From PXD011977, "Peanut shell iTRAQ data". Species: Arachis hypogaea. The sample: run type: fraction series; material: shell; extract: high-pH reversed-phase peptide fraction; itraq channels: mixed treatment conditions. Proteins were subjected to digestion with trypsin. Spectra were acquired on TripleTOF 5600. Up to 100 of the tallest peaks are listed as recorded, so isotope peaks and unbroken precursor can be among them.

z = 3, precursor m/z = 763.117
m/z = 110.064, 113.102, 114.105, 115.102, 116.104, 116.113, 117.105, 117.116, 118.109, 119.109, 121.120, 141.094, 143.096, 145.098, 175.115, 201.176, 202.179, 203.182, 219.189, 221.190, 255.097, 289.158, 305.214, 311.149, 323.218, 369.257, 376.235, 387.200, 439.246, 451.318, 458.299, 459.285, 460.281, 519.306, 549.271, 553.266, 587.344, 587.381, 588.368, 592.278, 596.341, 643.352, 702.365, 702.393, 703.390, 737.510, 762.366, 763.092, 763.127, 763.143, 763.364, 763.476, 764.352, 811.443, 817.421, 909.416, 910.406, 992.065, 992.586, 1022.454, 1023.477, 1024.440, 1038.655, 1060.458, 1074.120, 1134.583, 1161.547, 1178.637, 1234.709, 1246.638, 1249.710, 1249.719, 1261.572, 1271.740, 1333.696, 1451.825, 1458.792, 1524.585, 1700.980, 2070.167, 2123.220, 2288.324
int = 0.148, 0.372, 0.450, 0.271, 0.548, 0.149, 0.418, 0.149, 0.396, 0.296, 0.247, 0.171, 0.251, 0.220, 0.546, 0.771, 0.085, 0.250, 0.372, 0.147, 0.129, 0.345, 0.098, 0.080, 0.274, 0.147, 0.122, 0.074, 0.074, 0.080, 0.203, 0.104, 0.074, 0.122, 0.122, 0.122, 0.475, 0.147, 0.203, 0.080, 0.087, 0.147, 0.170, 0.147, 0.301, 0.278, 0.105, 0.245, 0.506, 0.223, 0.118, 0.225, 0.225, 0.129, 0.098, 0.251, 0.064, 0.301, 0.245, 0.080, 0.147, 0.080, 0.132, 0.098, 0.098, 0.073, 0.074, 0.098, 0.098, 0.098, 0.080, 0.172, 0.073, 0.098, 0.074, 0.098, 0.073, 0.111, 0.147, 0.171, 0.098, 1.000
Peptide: [iTRAQ8plex]-K[iTRAQ8plex]VSDK[iTRAQ8plex]DDEGIIR
Confidence: highly likely
Mods: an iTRAQ 8-plex tag on the N-terminus, an iTRAQ 8-plex tag on K1 and an iTRAQ 8-plex tag on K5
Monoisotopic mass: 2286.3311 Da
Matched intensity: 36%
Cleavages seen: 7 of 11
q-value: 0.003
Taxon: Arachis hypogaea
Measured neutral mass: 2286.329 Da
Residues whose order the peaks leave open: V2-D4, G9-I11
Labelled peaks:
175.115 y(1)
458.299 y(4)
587.344 y(5)
702.365 y(6)
817.421 y(7)
1249.710 y(8)
737.510 b(1)
369.257 b(1)++
1038.655 b(4)
1700.980 b(7)
992.065 b(10)-NH3++
113.102 reporter ion
114.105 reporter ion
115.102 reporter ion
116.104 reporter ion
116.113 reporter ion
117.105 reporter ion
117.116 reporter ion
118.109 reporter ion
119.109 reporter ion
121.120 reporter ion